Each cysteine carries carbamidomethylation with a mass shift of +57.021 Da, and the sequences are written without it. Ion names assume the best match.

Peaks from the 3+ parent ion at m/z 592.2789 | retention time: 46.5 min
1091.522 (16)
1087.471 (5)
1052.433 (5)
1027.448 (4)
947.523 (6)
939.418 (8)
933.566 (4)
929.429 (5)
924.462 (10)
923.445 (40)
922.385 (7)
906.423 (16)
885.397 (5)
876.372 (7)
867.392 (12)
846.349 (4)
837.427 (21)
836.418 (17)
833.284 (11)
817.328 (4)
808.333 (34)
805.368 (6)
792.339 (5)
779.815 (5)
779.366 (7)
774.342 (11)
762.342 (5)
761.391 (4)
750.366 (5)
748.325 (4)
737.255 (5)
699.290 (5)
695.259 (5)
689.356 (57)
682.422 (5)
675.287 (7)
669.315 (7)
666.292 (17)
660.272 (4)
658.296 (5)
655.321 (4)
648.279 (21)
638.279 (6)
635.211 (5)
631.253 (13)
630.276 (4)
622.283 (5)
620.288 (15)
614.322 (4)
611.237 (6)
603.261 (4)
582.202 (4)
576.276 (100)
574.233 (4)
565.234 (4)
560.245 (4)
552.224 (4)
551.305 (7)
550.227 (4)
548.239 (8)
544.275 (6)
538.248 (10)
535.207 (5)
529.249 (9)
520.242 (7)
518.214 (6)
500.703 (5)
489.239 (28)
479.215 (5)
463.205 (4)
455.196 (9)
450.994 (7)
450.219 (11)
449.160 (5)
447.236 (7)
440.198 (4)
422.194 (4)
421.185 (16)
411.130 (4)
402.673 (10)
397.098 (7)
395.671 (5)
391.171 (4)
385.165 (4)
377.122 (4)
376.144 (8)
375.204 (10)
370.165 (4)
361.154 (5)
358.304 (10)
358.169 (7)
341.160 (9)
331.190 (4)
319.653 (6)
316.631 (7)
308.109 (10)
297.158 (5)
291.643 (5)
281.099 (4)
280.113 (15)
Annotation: 375.20 is y3+ +NNK; 489.24 is y4+ +N; 576.28 is y5+ +S; 689.36 is y6+ +I; 836.42 is y7+ +F; 923.45 is y8+ +S; 308.11 is b2+ +CF; 421.19 is b3+ +I; 565.23 is b5+ +GS; 666.29 is b6+ +T; 939.42 is b8+ +WS; 358.17 is y3-NH3+; 906.42 is y8-NH3+; 1091.52 is y9-H2O+; 669.32 is y12-NH3++; 648.28 is b6-H2O+; 280.11 is a2+
Suggested sequence: CFIGSTWSFISNNNK, very strong
Formula: C79H115N21O24S | Calculated mass: 1773.8145 Da | Explained intensity: 42% | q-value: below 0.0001 | Protein's organism: Flavobacterium johnsoniae | Observed mass: 1773.815 Da | Residues whose order the peaks leave open: C1-F2, G4-S5, N13-K15

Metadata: Organism(s): Flavobacterium johnsoniae. Protein digestion was performed with trypsin. Spectrometer: timsTOF Pro.